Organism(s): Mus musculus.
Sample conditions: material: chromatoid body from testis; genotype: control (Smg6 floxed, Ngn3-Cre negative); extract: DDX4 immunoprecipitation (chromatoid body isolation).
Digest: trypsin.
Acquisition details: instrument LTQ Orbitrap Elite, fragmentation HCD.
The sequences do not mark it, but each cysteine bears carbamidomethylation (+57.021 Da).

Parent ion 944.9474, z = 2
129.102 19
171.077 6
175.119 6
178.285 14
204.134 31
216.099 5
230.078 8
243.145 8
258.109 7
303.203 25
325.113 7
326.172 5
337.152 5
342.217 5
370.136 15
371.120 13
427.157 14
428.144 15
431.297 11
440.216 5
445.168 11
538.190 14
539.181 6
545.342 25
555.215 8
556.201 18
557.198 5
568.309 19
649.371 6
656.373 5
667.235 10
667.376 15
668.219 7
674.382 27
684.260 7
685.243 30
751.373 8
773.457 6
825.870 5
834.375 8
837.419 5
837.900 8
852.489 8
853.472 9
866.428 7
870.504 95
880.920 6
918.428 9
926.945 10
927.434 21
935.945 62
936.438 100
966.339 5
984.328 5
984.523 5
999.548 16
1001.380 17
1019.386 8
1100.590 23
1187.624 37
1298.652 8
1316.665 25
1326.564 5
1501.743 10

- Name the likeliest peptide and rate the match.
  QSGDGQESTEPVENKVGK (firm)

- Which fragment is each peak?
  129.102 (y(1)-H2O) | 204.134 (y(2)) | 216.099 (b(2)) | 230.078 (GDG internal) | 243.145 (NK internal) | 258.109 (QE internal) | 303.203 (y(3)) | 326.172 (EPV internal) | 370.136 (b(4)-H2O) | 371.120 (b(4)-NH3) | 427.157 (b(5)-H2O) | 428.144 (b(5)-NH3) | 431.297 (y(4)) | 440.216 (PVEN internal) | 445.168 (b(5)) | 545.342 (y(5)) | 555.215 (b(6)-H2O) | 556.201 (b(6)-NH3) | 568.309 (PVENK internal) | 656.373 (y(6)-H2O) | 667.376 (PVENKV internal) | 674.382 (y(6)) | 684.260 (b(7)-H2O) | 685.243 (b(7)-NH3) | 751.373 (y(14)²⁺) | 773.457 (y(7)) | 834.375 (b(16)-H2O²⁺) | 852.489 (y(8)-H2O) | 853.472 (y(8)-NH3) | 870.504 (y(8)) | 880.920 (y(17)²⁺) | 935.945 (precursor-H2O²⁺) | 936.438 (precursor-NH3²⁺) | 999.548 (y(9)) | 1001.380 (b(10)-H2O) | 1019.386 (b(10)) | 1100.590 (y(10)) | 1187.624 (y(11)) | 1298.652 (y(12)-H2O) | 1316.665 (y(12)) | 1326.564 (b(13)-H2O) | 1501.743 (y(14))